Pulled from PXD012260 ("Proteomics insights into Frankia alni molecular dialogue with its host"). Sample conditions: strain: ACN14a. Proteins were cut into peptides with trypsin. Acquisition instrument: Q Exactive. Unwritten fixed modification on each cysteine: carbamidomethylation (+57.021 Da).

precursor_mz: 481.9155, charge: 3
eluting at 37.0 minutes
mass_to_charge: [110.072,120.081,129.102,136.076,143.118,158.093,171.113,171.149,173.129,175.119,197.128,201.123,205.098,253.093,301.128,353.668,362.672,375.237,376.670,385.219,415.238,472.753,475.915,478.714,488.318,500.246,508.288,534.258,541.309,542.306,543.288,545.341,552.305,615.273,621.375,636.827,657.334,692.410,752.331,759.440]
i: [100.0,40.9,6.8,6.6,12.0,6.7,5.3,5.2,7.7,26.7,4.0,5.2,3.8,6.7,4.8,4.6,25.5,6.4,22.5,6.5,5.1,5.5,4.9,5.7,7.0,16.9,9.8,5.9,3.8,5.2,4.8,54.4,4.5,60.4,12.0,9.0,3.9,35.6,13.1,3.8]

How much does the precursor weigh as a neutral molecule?
It is 1442.725 Da, since (m/z − 1.00728) × 3 gives that value.

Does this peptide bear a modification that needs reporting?
Modifications to report: none.

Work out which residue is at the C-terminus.
The residue is arginine (R).

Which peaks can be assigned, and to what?
175.119 = y1 +R | 375.237 = y3 +SL | 488.318 = y4 +L | 545.341 = y5 +G | 692.410 = y6 +F | 415.238 = y7^2+ +H | 472.753 = y8^2+ +D | 385.219 = b3 +RID | 500.246 = b4 +D | 615.273 = b5 +D | 752.331 = b6 +H | 376.670 = b6^2+ | 478.714 = b8^2+ +FG | 158.093 = y1-NH3 | 475.915 = p-H2O^3+ | 143.118 = internal-GL-CO | 171.113 = internal-GL | 173.129 = internal-LS-CO | 201.123 = internal-LS | 205.098 = internal-FG | 253.093 = internal-DH | 110.072 = imm H | 120.081 = imm F

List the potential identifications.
{"RIDDDHFGLSLR": "almost certain, 99%"}